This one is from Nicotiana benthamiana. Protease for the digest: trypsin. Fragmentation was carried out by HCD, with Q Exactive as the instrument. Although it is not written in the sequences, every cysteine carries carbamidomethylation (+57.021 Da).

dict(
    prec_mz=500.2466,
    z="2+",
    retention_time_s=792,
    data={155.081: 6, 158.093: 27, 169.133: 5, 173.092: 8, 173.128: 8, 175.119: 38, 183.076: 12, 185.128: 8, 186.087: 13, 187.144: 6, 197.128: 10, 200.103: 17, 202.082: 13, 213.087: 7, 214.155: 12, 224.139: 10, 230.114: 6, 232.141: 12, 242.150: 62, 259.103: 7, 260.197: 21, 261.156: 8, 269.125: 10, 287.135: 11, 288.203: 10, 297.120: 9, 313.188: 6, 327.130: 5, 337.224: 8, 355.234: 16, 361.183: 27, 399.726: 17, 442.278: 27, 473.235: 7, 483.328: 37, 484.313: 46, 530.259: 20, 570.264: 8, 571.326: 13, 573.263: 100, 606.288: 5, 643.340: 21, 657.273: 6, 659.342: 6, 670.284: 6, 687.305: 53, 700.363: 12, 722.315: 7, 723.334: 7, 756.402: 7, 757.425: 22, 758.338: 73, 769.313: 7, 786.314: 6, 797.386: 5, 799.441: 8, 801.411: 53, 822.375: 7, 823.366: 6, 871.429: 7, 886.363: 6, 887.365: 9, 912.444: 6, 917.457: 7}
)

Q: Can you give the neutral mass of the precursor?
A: 998.479 Da, found by subtracting 1.00728 from the m/z and multiplying the difference by 2.

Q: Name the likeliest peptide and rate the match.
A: GAIANPDEGR
ID confidence: almost certain, 99%
Next best: none

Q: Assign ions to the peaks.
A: 175.119 is y1, 232.141 is y2, 361.183 is y3, 573.263 is y5, 287.135 is y5^2+, 687.305 is y6, 758.338 is y7, 871.429 is y8, 242.150 is b3, 313.188 is b4, 158.093 is y1-NH3, 670.284 is y6-NH3, 224.139 is b3-H2O, 214.155 is a3, 185.128 is AI internal, 186.087 is AN internal, 213.087 is PD internal, 327.130 is NPD internal

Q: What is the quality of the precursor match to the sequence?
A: The computed m/z is 500.2463; the error is therefore +0.5 ppm.

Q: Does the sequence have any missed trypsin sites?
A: Zero missed sites.

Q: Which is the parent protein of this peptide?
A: Glucose-6-phosphate isomerase (LOC104220853, A0A1U7W784, Nicotiana sylvestris), residues 128 to 137; number of other genes with the same peptide: 1.

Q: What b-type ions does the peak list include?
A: b3 and b4.